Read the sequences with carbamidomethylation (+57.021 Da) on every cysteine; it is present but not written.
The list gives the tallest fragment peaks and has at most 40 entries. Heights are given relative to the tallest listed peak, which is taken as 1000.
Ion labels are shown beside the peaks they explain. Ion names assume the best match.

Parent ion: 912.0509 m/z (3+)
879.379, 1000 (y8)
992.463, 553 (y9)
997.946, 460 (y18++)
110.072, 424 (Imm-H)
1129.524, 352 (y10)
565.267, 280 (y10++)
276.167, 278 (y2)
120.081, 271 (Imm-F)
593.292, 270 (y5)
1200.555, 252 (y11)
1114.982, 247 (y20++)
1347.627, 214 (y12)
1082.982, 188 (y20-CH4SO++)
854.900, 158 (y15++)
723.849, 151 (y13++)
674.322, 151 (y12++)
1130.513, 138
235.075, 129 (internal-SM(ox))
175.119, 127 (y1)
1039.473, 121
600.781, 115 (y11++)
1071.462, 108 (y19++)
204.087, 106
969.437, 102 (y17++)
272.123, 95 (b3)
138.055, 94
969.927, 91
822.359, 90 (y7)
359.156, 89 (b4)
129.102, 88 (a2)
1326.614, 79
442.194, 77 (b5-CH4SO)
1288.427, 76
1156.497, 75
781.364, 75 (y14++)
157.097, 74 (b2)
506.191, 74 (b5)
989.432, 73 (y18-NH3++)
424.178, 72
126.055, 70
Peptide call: VGDSM(ox)SM(ox)GNDFDVFAHIGNDTSETR
How sure: 99%
Modified residues: oxidation on M5 and oxidation on M7
Formula: C111H168N32O45S2
Calculated mass: 2733.1283 Da
Precursor mass error: +0.9 ppm
Matched intensity: 88%
Bonds covered: 19 of 24
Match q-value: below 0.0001
Protein match: Protein-glutamine gamma-glutamyltransferase 2 (Tgm2, P21981)
Protein's organism: Mus musculus
Neutral mass: 2733.131 Da

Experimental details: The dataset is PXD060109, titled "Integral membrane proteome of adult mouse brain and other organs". Source species: Mus musculus. Conditions of this sample: genotype: wild type; material: bladder; extract: integral membrane fraction (carbonate-extracted); time: adult. For digestion, trypsin was used.